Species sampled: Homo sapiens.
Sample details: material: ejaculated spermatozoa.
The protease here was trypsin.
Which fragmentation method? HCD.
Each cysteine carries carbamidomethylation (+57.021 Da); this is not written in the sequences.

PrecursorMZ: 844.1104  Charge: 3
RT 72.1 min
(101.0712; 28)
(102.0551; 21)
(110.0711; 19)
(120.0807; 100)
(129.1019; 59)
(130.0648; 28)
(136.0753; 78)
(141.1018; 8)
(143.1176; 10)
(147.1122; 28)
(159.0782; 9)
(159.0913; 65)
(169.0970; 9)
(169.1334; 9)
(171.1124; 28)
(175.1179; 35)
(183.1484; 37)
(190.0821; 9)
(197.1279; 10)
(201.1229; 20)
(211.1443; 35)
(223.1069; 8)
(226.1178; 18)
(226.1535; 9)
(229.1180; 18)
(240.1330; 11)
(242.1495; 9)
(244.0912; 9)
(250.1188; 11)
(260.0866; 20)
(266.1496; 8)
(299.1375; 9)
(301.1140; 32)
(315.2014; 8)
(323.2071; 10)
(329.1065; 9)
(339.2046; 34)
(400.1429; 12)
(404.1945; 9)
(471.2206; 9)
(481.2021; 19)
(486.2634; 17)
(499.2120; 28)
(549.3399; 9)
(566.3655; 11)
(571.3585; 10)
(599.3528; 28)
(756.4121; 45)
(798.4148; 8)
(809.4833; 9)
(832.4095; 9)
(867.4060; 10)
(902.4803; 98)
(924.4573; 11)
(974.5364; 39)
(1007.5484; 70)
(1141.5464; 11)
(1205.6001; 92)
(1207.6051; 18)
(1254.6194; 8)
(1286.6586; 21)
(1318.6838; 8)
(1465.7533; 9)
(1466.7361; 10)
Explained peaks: 147.1122 y1, 404.1945 y3, 867.4060 y7, 1205.6001 y10, 1318.6838 y11, 1465.7533 y12, 902.4803 y15++, 1007.5484 y17++, 159.0782 b2, 129.1019 y1-H2O, 400.1429 b5-H2O, 499.2120 b6-H2O, 260.0866 int(SDG), 549.3399 int(PLPLQ), 599.3528 int(PLQFL), 101.0712 Imm-Q, 120.0807 Imm-F, 136.0753 Imm-Y
Sequences that fit:
1. ASDGSVPLPLQFLPLQSGRYPCK [90%]
Modifications: only the fixed ones
Elemental formula: C114H180N30O33S
Mass error: +1.7 ppm
Bond coverage: 9 of 22
Protein match: Cilia- and flagella-associated protein 47 (CFAP47, Q6ZTR5)
Protein positions: 2273-2295
Organism: Homo sapiens
Observed mass: 2529.309 Da